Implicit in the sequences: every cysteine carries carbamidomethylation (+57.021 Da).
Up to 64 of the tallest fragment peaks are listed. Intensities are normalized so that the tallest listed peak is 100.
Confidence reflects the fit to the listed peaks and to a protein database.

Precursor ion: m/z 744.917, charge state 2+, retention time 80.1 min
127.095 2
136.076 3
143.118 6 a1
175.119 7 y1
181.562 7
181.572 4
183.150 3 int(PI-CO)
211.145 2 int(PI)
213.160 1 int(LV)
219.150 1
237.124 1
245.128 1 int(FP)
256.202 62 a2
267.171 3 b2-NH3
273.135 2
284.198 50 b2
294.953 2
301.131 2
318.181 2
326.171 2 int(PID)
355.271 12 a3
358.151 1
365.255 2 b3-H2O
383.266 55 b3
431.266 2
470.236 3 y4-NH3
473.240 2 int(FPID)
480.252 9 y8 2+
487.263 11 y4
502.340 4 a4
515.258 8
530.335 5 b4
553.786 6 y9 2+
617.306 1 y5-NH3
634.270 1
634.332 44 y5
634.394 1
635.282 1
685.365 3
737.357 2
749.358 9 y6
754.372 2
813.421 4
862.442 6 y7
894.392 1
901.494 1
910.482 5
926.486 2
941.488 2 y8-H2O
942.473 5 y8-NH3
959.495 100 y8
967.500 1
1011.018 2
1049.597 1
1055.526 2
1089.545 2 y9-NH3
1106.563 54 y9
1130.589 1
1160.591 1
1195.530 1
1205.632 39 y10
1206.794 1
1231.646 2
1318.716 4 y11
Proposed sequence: K(+42.01)LVFPIDFPSQR (0.99)
Intensity explained: 87% | Bond coverage: 9 of 11 | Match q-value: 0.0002 | Protein match: Signal peptidase complex subunit 1 (SPC1, P46965) | Position in protein: 11-22 | Organism: Saccharomyces cerevisiae | Observed mass: 1487.819 Da

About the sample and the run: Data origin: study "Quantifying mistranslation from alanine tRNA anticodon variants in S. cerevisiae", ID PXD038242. The origin of the sample is Saccharomyces cerevisiae. Recorded for this sample: material: cells; medium: medium lacking leucine and uracil. The proteins underwent trypsin digestion. Fragmentation was carried out by HCD, with Orbitrap Eclipse as the instrument.